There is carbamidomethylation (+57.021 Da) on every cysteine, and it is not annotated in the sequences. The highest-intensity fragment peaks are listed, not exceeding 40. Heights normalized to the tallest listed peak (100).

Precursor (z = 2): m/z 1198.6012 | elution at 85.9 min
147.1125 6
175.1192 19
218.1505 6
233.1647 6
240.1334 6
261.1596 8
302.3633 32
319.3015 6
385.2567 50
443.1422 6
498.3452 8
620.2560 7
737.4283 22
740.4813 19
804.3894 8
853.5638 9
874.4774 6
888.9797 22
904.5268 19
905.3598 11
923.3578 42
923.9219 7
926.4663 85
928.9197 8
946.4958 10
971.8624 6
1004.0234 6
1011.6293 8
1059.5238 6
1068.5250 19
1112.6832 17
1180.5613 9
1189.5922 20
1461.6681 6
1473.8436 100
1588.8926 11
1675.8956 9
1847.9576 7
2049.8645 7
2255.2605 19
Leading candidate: FLEDDTSDPTYTSALGGKIPIR
Posterior probability: 0.99
PTMs: none
Calculated mass: 2395.1907 Da
Share of listed intensity explained: 63%
Protein match: Ephrin type-B receptor 2 (EPHB2, P29323)
Taxon: Homo sapiens
Measured neutral mass: 2395.188 Da
Residues whose order the peaks leave open: F1-L2, P9-Y11, S13-A14, G16-K18, P20-I21
Assignments:
147.1125 6 none
175.1192 19 y1
218.1505 6 none
233.1647 6 a2
240.1334 6 none
261.1596 8 b2
302.3633 32 none
319.3015 6 none
385.2567 50 y3
443.1422 6 none
498.3452 8 y4
620.2560 7 b5
737.4283 22 y14²⁺
740.4813 19 y7
804.3894 8 none
853.5638 9 y8
874.4774 6 none
888.9797 22 y17²⁺
904.5268 19 none
905.3598 11 b8-H2O
923.3578 42 b8
923.9219 7 none
926.4663 85 none
928.9197 8 none
946.4958 10 y18²⁺
971.8624 6 none
1004.0234 6 y19²⁺
1011.6293 8 y10
1059.5238 6 y20-H2O²⁺
1068.5250 19 y20²⁺
1112.6832 17 y11
1180.5613 9 none
1189.5922 20 precursor-H2O²⁺
1461.6681 6 none
1473.8436 100 y14
1588.8926 11 y15
1675.8956 9 y16
1847.9576 7 none
2049.8645 7 none
2255.2605 19 none

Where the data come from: The sample is from Homo sapiens. Conditions of this sample: material: cultured breast cancer cells. Peptides were produced with trypsin as the protease. Fragmentation by HCD.